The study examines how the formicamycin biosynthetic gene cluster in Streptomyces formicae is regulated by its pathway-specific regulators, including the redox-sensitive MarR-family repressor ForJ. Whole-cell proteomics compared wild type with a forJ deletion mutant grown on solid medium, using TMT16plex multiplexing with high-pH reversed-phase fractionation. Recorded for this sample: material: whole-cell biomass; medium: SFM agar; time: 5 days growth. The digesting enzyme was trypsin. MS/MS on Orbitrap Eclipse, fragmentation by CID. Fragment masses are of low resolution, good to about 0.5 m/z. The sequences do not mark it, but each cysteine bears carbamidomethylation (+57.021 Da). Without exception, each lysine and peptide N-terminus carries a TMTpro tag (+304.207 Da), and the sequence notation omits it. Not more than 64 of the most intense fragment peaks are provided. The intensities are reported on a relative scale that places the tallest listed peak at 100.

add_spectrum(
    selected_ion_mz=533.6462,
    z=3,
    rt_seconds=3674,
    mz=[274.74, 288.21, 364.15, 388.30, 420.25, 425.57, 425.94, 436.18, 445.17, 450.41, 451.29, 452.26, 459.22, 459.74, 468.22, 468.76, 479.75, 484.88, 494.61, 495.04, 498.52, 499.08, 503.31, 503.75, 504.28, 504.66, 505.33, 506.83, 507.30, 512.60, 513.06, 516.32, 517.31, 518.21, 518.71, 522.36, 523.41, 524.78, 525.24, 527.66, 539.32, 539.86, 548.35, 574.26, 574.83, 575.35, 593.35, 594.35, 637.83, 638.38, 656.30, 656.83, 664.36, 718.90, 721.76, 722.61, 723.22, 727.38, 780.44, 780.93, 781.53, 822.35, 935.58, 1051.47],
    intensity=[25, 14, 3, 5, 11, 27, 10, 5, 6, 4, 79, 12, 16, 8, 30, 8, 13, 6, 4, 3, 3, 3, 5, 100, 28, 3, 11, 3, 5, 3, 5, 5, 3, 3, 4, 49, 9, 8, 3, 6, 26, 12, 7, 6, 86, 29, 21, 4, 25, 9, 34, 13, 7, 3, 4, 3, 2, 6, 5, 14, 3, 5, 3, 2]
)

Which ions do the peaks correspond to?
- 503.75: b(7)^2
- 574.83: b(9)^2
- 451.29: y(1)
- 522.36: y(2)
- 468.22: b(6)^2
- 539.32: b(8)^2
- 593.35: y(3)
- 459.22: b(6)-18^2
- 452.26: y(1) M+1
- 523.41: y(2) M+1
- 664.36: y(4)
- 503.31: b(2)-18
- 822.35: b(5)
- 594.35: y(3) M+1
- 364.15: a(1)
- 935.58: b(6)

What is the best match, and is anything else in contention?
SEVDSLAAAK
P(correct): 99%

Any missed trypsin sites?
There are none.

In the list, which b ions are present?
b5, b6, b7, b8 and b9.

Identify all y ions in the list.
y1, y2, y3 and y4.